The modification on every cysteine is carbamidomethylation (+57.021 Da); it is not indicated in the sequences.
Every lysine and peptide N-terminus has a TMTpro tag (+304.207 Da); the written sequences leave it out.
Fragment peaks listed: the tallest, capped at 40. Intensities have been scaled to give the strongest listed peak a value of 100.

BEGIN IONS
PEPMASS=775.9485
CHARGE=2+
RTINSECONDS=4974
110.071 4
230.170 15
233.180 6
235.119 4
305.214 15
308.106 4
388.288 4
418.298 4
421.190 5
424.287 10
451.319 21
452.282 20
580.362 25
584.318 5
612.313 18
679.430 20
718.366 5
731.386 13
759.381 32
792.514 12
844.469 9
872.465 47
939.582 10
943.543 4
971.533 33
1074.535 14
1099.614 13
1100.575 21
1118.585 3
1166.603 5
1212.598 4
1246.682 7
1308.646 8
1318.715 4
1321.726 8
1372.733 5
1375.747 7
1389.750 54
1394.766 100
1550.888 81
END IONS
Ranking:
#1 FCFLVEK [very high]
Calculated mass: 1549.8824 Da | Precursor mass error: +0.1 ppm | Explained intensity: 62% | Bonds covered: 6 of 6 | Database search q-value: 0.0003 | Species: Rattus norvegicus | Stretches of unproven order: none
Interpreted peaks: 451.319 [y(1)], 580.362 [y(2)], 679.430 [y(3)], 792.514 [y(4)], 939.582 [y(5)], 1099.614 [y(6)], 452.282 [b(1)], 612.313 [b(2)], 759.381 [b(3)], 872.465 [b(4)], 971.533 [b(5)], 1100.575 [b(6)], 424.287 [a(1)], 584.318 [a(2)], 731.386 [a(3)], 844.469 [a(4)], 943.543 [a(5)], 1550.888 [precursor], 308.106 [int. CF], 421.190 [int. CFL], 305.214 [tag ion]

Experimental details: The biological source of the sample is Rattus norvegicus. Experimental condition: material: hippocampus; time: young adult (8 weeks old at start); tmt mix: ethanol gavage and water gavage rats; fraction: 19. enzyme=trypsin. Data acquired on Q Exactive HF.